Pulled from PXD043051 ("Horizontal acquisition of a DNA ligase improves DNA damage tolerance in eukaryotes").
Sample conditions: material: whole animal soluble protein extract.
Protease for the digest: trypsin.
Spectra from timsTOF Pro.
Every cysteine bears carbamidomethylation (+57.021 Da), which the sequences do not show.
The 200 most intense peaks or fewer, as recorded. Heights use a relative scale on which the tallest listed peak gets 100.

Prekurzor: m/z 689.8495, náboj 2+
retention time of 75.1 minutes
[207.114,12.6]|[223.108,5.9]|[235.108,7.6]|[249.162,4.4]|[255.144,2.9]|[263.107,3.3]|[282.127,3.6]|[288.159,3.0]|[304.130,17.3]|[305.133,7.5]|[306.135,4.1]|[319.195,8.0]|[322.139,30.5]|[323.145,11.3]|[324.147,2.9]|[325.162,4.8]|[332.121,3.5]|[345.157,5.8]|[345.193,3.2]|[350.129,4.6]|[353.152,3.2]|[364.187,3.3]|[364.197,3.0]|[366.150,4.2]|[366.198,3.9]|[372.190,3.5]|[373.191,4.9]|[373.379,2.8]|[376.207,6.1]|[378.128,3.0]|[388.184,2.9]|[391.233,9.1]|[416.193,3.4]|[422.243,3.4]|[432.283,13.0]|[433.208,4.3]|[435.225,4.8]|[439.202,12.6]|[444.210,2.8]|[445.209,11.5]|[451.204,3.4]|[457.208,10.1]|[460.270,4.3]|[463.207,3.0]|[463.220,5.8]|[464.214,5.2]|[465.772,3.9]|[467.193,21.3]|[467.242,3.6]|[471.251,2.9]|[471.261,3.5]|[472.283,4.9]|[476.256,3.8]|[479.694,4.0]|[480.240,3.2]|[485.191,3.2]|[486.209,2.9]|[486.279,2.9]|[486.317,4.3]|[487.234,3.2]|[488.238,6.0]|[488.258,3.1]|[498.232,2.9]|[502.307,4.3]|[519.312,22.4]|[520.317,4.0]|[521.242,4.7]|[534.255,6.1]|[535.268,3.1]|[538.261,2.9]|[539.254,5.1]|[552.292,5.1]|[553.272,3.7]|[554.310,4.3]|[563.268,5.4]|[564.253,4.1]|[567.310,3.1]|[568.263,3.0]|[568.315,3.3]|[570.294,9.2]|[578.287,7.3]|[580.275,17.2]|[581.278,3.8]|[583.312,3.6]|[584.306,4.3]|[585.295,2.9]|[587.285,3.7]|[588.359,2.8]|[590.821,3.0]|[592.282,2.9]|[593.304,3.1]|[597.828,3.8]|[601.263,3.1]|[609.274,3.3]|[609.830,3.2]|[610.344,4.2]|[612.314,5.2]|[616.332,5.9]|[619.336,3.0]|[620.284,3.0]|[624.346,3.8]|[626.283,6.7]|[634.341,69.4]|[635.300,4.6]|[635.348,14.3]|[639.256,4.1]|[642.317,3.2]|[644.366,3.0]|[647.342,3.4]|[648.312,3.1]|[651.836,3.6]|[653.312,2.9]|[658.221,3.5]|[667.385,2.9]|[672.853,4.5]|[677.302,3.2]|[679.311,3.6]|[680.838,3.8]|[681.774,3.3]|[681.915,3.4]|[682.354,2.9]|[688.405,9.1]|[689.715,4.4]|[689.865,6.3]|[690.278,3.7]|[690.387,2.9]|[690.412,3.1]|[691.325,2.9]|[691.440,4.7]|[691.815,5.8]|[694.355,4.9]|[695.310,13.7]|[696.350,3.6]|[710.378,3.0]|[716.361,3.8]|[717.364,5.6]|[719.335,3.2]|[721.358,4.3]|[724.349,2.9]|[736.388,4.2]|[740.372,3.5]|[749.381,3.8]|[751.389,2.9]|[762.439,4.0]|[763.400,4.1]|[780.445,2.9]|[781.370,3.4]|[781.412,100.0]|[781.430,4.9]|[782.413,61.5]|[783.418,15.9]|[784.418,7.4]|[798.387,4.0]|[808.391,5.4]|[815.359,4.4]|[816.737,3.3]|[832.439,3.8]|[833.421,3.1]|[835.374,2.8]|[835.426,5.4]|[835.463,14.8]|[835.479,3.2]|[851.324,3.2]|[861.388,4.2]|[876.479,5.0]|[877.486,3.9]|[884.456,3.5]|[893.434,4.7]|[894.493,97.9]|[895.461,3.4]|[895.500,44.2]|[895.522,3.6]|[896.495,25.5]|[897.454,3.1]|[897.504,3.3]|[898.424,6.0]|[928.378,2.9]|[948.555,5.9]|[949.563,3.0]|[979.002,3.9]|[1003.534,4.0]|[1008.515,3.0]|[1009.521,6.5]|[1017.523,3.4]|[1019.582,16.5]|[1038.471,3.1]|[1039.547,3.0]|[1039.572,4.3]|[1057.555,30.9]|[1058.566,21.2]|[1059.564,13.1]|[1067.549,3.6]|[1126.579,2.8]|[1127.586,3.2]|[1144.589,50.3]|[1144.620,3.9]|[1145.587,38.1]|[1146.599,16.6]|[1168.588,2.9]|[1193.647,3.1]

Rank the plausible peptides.
- SFSYLFDSLATK (99%)

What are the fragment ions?
a2 (207.114), b2 (235.108), b3-H2O (304.130), b3-H2O isotope (305.133), y3 (319.195), b3 (322.139), b3 isotope (323.145), b3 2nd isotope (324.147), int(SYL) (364.187), y4 (432.283), int(LFDS) (463.220), b4-H2O (467.193), y5 (519.312), y5 isotope (520.317), int(YLFD) (539.254), b5-H2O (580.275), b5-H2O isotope (581.278), y6-H2O (616.332), y6 (634.341), y6 isotope (635.348), p-H2O^2 (680.838), y7-H2O (763.400), y7 (781.412), y7 isotope (782.413), y7 2nd isotope (783.418), y7 3rd isotope (784.418), y8-H2O (876.479), y8-H2O isotope (877.486), y8 (894.493), y8 isotope (895.500), y8 2nd isotope (896.495), y8 3rd isotope (897.504), y9-H2O (1039.547), y9 (1057.555), y9 isotope (1058.566), y9 2nd isotope (1059.564), y10-H2O (1126.579), y10-H2O isotope (1127.586), y10 (1144.589), y10 isotope (1145.587), y10 2nd isotope (1146.599)

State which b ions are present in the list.
b2 and b3.

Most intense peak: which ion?
Ion y7 is the peak at m/z 781.412: the last 7 residues (FDSLATK), charge 1+.

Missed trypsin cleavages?
Count: 0.